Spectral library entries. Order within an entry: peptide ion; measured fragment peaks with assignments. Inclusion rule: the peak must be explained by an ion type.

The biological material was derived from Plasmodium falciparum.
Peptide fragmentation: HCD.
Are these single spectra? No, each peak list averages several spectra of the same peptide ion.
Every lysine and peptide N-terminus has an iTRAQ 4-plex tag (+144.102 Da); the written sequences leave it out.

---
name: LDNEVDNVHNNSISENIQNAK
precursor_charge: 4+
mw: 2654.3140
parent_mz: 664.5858
mz_values: [101.072, 102.055, 110.072, 145.109, 200.141, 217.083, 226.084, 228.136, 229.095, 230.079, 244.094, 291.217, 362.254, 373.222, 459.272, 476.298, 487.268, 586.350, 587.331, 590.794, 604.358, 616.309, 647.816, 704.837, 739.348, 748.353, 795.891, 830.408, 839.407, 944.455, 969.956, 1043.522]
intensity_values: [10, 12, 36, 22, 14, 14, 16, 10, 16, 13, 10, 100, 44, 12, 16, 61, 10, 10, 41, 11, 30, 21, 15, 21, 28, 29, 14, 15, 13, 13, 11, 15]
label: ["imm. Q", "imm. E", "imm. H", "tag ion", "internal NI-CO", "internal SE", "internal NE-H2O", "internal NI", "internal NN", "internal DN", "internal NE", "y1", "y2", "b2", "a3", "y3", "b3", "y4-H2O", "y4-NH3", "b9++", "y4", "b4", "b10++", "b11++", "b12-H2O++", "b12++", "b13-H2O++", "b6", "b14-H2O++", "b7", "b16++", "b8"]
Match confidence: 99%

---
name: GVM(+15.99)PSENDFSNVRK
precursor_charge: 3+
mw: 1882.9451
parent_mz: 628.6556
mz_values: [145.108, 202.130, 273.205, 291.215, 301.199, 384.237, 447.768, 448.235, 562.304, 607.324, 622.982, 670.339, 710.355, 718.867, 730.437, 747.460, 894.528, 926.435, 990.434]
intensity_values: [10, 12, 20, 21, 18, 17, 40, 20, 8, 100, 6, 7, 6, 49, 5, 7, 8, 7, 6]
label: ["tag ion", "b1", "a2", "y1", "b2", "b3-CH4SO", "y6++", "b3", "y8++", "parent-CH4SO+++", "parent-NH3+++", "y10++", "y11-NH3++", "y11++", "y5-NH3", "y5", "y6", "b8-CH4SO", "b8"]
Match confidence: 99%

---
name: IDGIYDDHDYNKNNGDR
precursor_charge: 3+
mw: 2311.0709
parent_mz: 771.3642
mz_values: [110.072, 136.076, 145.109, 158.093, 175.120, 225.099, 229.094, 230.199, 253.094, 258.194, 286.141, 347.168, 368.122, 373.222, 430.244, 515.335, 543.332, 562.785, 688.828, 746.343, 821.423, 936.452, 1124.562]
intensity_values: [100, 44, 83, 9, 70, 11, 21, 12, 22, 13, 13, 20, 9, 24, 24, 18, 22, 24, 35, 9, 9, 10, 10]
label: ["imm. H", "imm. Y", "tag ion", "y1-NH3", "y1", "internal DH-CO", "internal NN", "a1", "internal DH", "b1", "internal DGI", "y3", "internal DDH", "b2", "b3", "a4", "b4", "y8++", "y10++", "y11++", "b6", "b7", "y8"]
Match confidence: 99%

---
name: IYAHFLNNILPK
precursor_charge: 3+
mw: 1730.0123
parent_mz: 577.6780
mz_values: [110.071, 136.076, 145.108, 229.093, 258.193, 291.215, 315.180, 342.177, 370.257, 388.267, 388.714, 421.256, 445.256, 464.299, 483.342, 492.294, 501.352, 502.278, 550.786, 559.298, 601.358, 615.843, 629.352, 776.421, 842.522]
intensity_values: [9, 8, 12, 3, 3, 53, 13, 4, 7, 100, 10, 7, 5, 3, 4, 27, 19, 15, 8, 23, 21, 5, 29, 6, 3]
label: ["imm. H", "imm. Y", "tag ion", "internal NN", "b1", "y1", "b4++", "internal LNN", "y2-H2O", "y2", "b5++", "b2", "b6++", "a3", "y3-H2O", "b3", "y3", "b7++", "b8-NH3++", "b8++", "a4", "b9++", "b4", "b5", "y6"]
Match confidence: 99%

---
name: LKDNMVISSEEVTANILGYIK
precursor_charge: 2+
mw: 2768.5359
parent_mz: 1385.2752
mz_values: [136.076, 145.108, 258.195, 291.217, 404.300, 567.362, 624.385, 645.424, 737.468, 738.482, 767.911, 817.427, 862.513, 890.509]
intensity_values: [19, 20, 23, 100, 26, 22, 65, 28, 29, 20, 35, 23, 22, 19]
label: ["imm. Y", "tag ion", "b1", "y1", "y2", "y3", "y4", "b3", "y5", "y5 isotope", "b11++", "b12++", "a5", "b5"]
Match confidence: 99%